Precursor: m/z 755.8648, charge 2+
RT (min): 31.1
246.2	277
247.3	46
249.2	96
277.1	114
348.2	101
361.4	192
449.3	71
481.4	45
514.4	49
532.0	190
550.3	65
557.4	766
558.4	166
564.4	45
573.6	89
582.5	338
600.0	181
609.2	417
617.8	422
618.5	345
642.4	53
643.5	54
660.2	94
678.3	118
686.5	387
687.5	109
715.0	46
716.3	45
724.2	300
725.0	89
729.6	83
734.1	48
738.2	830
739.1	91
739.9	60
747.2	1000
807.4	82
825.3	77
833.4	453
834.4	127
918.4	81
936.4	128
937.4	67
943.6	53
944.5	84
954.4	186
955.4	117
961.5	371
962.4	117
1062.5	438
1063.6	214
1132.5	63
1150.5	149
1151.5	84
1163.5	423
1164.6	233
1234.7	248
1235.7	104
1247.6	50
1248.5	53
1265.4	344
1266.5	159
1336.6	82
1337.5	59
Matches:
* YLATTQM[Oxidation]EPVDAR (prob. 99%)
Modified residues: oxidation on M7 | Elemental formula: C64H103N17O23S | Monoisotopic mass: 1509.7133 Da | Precursor error: +1.1 ppm | Share of listed intensity explained: 75% | Bonds covered: 10 of 12 | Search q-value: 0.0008 | Observed mass: 1509.715 Da | Order not shown by the fragments: Y1-L2, P9-V10
Fragment ions: 246.2 -> y2, 249.2 -> a2, 277.1 -> b2, 348.2 -> b3, 361.4 -> y3, 449.3 -> b4, 481.4 -> y8++, 532.0 -> y9++, 550.3 -> b5, 557.4 -> y5, 558.4 -> y5 13C, 582.5 -> y10++, 617.8 -> y11++, 660.2 -> b6-H2O, 678.3 -> b6, 686.5 -> y6, 687.5 -> y6 13C, 747.2 -> prec-H2O++, 807.4 -> b7-H2O, 825.3 -> b7, 833.4 -> y7, 834.4 -> y7 13C, 936.4 -> b8-H2O, 943.6 -> y8-H2O, 944.5 -> y8-NH3, 954.4 -> b8, 955.4 -> b8 13C, 961.5 -> y8, 962.4 -> y8 13C, 1062.5 -> y9, 1063.6 -> y9 13C, 1132.5 -> b10-H2O, 1150.5 -> b10, 1151.5 -> b10 13C, 1163.5 -> y10, 1164.6 -> y10 13C, 1234.7 -> y11, 1235.7 -> y11 13C, 1247.6 -> b11-H2O, 1248.5 -> b11-NH3, 1265.4 -> b11, 1266.5 -> b11 13C, 1336.6 -> b12, 1337.5 -> b12 13C

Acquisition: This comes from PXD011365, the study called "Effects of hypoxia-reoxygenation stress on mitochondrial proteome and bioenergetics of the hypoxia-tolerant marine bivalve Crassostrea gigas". The origin of the sample is Magallana gigas. The sample: material: gill mitochondria. Proteins were cut into peptides with trypsin. The fragmentation method was CID. Low-resolution MS/MS; allow 0.5 m/z on fragment masses.